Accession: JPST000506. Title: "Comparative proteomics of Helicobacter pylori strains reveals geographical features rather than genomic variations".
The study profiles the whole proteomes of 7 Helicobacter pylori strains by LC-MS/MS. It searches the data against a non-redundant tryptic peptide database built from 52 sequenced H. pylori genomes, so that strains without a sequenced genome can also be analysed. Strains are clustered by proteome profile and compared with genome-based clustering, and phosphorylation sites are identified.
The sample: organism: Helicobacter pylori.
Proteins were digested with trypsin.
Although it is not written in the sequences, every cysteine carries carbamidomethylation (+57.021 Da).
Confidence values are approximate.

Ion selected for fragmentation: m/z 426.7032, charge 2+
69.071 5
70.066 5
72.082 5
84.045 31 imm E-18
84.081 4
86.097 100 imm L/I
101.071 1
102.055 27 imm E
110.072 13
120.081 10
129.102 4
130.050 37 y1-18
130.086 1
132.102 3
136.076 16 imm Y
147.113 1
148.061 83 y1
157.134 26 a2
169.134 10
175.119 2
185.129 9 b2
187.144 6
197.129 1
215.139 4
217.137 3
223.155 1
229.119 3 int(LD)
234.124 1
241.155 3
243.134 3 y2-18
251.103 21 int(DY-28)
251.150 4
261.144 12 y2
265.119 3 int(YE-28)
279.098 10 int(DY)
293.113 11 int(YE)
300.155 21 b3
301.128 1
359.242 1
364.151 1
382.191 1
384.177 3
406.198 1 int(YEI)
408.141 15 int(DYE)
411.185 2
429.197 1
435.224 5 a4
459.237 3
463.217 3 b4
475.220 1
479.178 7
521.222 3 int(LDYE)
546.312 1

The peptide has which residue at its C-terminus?
The residue is glutamate (E).

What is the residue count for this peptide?
Length: 7 residues.

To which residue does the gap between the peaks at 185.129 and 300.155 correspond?
The two peaks differ by 115.026; this matches aspartate (D), residue mass 115.027.

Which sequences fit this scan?
1) ALDYEIE	fairly confident, 95%

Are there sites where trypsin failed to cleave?
No.

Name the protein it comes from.
Peptidase M48 (BIZ48_05610, A0A1Q9J8V1, Helicobacter pylori), residues 403 to 409; it is shared, with other genes numbering 37.

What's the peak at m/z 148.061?
The peak at m/z 148.061 belongs to y1, i.e. the last residue (E), charge 1+.